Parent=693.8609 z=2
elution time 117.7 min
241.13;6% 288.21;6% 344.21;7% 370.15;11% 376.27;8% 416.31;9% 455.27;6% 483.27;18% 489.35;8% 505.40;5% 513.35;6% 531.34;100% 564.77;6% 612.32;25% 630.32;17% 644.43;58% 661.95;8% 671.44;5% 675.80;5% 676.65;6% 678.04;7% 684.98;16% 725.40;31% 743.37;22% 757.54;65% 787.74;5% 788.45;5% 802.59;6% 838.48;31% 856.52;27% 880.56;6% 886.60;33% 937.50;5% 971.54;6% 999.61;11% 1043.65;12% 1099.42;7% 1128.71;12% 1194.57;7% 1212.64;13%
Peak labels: 241.13 = b2-H2O, 288.21 = y2, 370.15 = b3-H2O, 416.31 = y3, 483.27 = b4-H2O, 513.35 = y4-H2O, 531.34 = y4, 564.77 = y9²⁺, 612.32 = b5-H2O, 630.32 = b5, 644.43 = y5, 684.98 = parent-H2O²⁺, 725.40 = b6-H2O, 743.37 = b6, 757.54 = y6, 838.48 = b7-H2O, 856.52 = b7, 886.60 = y7, 971.54 = b8, 999.61 = y8, 1099.42 = b9, 1128.71 = y9, 1194.57 = b10-H2O, 1212.64 = b10
Sequences that fit:
1. EEELELIDQLR: firm, 99%
Elemental formula: C59H99N15O23 | Calculated mass: 1385.7038 Da | Error: +2.5 ppm | Explained intensity: 84% | Bonds covered: 9 of 10 | Protein match: DISP complex protein LRCH3 (LRCH3, Q96II8) | Protein positions: 653-663 | Measured neutral mass: 1385.707 Da | Residues the ladder does not order: none

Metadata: Biological source: Homo sapiens. Protein cleavage by trypsin. Which instrument and fragmentation? Orbitrap Fusion Lumos and CID. Fragments were measured at unit resolution, so match them within 0.5 m/z.